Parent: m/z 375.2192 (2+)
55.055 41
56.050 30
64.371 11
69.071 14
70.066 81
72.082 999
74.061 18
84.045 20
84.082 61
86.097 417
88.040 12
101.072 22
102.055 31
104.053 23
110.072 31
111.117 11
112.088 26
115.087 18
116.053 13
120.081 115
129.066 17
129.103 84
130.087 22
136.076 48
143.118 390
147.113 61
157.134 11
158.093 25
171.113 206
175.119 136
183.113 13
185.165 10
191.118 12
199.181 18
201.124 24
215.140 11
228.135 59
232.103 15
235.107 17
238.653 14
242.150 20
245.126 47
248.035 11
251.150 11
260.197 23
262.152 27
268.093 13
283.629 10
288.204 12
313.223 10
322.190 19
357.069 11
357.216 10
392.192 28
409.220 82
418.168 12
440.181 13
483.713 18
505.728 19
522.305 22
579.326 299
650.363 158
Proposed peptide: VAGLFSR
How sure: 99%
Runners-up: none close
Formula: C34H56N10O9; Monoisotopic mass: 748.4232 Da; Share of listed intensity explained: 77%; Cleavages seen: 6 of 6; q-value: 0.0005; Residues whose order the peaks leave open: none
Fragment ions: V immonium at 72.082; L/I immonium at 86.097; internal AG-CO at 101.072; R-NH3 immonium at 112.088; F immonium at 120.081; internal AG at 129.066; a2 at 143.118; y1-NH3 at 158.093; b2 at 171.113; y1 at 175.119; b3 at 228.135; internal FS at 235.107; internal AGL at 242.150; y2-NH3 at 245.126; y2 at 262.152; y3-NH3 at 392.192; y3 at 409.220; y4 at 522.305; y5 at 579.326; y6 at 650.363

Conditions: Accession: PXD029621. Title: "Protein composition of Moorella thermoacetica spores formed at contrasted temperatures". The sample material stems from Moorella thermoacetica ATCC 39073. The sample: strain: ATCC 39073; material: spores; treatment: sporulation at 55 °C; medium: meat liver agar; extract: total spore protein extract. Digestion of the proteins employed trypsin. The spectra come from Exactive Plus, and fragmentation was by HCD.